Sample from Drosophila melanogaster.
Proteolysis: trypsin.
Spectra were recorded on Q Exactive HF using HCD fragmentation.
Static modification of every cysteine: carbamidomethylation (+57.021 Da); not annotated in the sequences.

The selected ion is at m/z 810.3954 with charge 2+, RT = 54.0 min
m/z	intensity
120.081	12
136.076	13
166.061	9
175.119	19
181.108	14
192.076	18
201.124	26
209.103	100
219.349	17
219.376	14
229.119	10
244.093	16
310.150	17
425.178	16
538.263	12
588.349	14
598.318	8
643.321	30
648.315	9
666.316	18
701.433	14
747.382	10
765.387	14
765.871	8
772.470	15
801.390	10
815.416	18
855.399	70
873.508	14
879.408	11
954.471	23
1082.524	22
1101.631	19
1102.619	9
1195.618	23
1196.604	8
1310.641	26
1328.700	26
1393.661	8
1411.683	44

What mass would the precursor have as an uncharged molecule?
Using (m/z − 1.00728) × 2, the mass is 1618.776 Da.

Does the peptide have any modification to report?
Nope.

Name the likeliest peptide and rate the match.
AHTDLQVPDFSAYR 0.99

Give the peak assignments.
immonium F 120.081, immonium Y 136.076, y1+ 175.119, a2+ 181.108, internal-DL-CO 201.124, b2+ 209.103, internal-DL 229.119, b3+ 310.150, b4+ 425.178, b5+ 538.263, y5+ 643.321, b6-H2O+ 648.315, b6+ 666.316, b7-H2O+ 747.382, b7+ 765.387, y13-H2O++ 765.871, prec-H2O++ 801.390, y7+ 855.399, y8+ 954.471, y9+ 1082.524, y10+ 1195.618, y11+ 1310.641, y12-H2O+ 1393.661, y12+ 1411.683

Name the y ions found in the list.
y1, y5, y7, y8, y9, y10, y11 and y12.

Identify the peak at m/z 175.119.
Peak at m/z 175.119, assigned y1+: the last residue (R), charge 1+.

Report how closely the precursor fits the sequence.
The calculated m/z comes out at 810.3943, for an error of +1.4 ppm.

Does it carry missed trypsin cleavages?
None present.